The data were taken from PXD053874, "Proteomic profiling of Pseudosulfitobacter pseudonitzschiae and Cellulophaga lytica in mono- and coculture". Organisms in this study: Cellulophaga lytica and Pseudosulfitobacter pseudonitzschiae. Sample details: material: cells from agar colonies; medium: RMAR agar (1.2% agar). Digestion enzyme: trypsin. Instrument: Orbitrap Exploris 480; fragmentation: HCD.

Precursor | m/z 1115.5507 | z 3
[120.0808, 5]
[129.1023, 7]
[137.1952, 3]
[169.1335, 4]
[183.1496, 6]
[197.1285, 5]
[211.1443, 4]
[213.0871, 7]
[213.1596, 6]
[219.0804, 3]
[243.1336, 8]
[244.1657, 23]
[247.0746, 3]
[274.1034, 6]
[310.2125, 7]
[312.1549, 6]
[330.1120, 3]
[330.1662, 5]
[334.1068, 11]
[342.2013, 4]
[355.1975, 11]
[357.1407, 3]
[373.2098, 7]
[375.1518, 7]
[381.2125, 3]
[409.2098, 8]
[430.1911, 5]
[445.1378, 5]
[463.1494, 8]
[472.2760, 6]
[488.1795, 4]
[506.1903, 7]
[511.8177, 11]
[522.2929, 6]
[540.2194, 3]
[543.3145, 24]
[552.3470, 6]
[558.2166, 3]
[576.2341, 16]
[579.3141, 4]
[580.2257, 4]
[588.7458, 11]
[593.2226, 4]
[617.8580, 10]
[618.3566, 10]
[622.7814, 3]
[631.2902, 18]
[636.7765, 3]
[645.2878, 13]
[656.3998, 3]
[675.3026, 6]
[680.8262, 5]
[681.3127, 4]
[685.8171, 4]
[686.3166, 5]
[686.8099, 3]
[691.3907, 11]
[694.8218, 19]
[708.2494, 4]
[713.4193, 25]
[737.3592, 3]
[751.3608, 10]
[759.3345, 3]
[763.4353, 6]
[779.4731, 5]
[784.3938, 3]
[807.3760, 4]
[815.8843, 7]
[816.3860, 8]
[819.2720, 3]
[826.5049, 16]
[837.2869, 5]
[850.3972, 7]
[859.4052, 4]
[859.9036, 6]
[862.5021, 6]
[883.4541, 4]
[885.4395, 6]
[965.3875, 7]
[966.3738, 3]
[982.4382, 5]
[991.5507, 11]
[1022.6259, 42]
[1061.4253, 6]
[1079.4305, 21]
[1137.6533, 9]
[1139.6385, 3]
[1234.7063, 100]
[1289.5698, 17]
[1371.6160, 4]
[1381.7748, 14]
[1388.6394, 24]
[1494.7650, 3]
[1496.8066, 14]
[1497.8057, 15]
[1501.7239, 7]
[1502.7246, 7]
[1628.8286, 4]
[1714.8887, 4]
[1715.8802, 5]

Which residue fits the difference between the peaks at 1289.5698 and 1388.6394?
The peaks are 99.0696 apart, matching valine (V) with residue mass 99.0684.

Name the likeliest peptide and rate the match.
#1 TGDTMSDEKNPIVLESMDFPDPVIGIAVEPK	99%

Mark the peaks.
y12 1234.7063
y10 1022.6259
y7 713.4193
y5 543.3145
b13 1388.6394
y2 244.1657
b10 1079.4305
b13²⁺ 694.8218
b12 1289.5698
y8 826.5049
y14 iso1 1497.8057
y13 1381.7748
y14 1496.8066
b12²⁺ 645.2878
y10²⁺ 511.8177
internal MSD 334.1068
b11²⁺ 588.7458
y3-H2O 355.1975
y13²⁺ 691.3907
y12²⁺ iso1 618.3566
y12²⁺ 617.8580
b14²⁺ 751.3608
y11 1137.6533
internal MSDE 463.1494
internal PDPV 409.2098
b15²⁺ iso1 816.3860
internal LE 243.1336
b5 506.1903
b14 iso1 1502.7246
y1-H2O 129.1023
internal PD 213.0871
internal PIV 310.2125
b9 965.3875
b14 1501.7239
b16-H2O²⁺ 850.3972
y3 373.2098
b15²⁺ 815.8843
b4 375.1518
internal PDPVI 522.2929
internal DPV 312.1549
y4 472.2760
b16²⁺ iso1 859.9036
internal PI-CO 183.1496
b3 274.1034
internal IV 213.1596
b10-H2O 1061.4253
b18²⁺ 982.4382
b8 837.2869
y16 iso1 1715.8802
internal LES 330.1662
b13-H2O²⁺ iso1 686.3166
internal PV 197.1285
Imm-F 120.0808
internal PV-CO 169.1335
b13-NH3 1371.6160
b7 708.2494
b13-H2O²⁺ 685.8171
y16 1714.8887
internal PDPVIG 579.3141
internal VLE 342.2013
b6 593.2226
b16²⁺ 859.4052
internal PI 211.1443
b15-NH3²⁺ 807.3760
b5-H2O 488.1795
y6 656.3998
b12-NH3²⁺ 636.7765
internal MD 247.0746
b10²⁺ 540.2194
b4-H2O 357.1407
internal MS 219.0804

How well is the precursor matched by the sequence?
m/z (calc) = 1115.5474; error = +3.0 ppm.

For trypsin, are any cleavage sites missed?
1 missed: after K9.

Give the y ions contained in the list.
y2, y3, y4, y5, y6, y7, y8, y10, y11, y12, y13, y14 and y16.

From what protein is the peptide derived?
Elongation factor G (fusA, F0REZ0, Cellulophaga lytica), residues 397 to 427.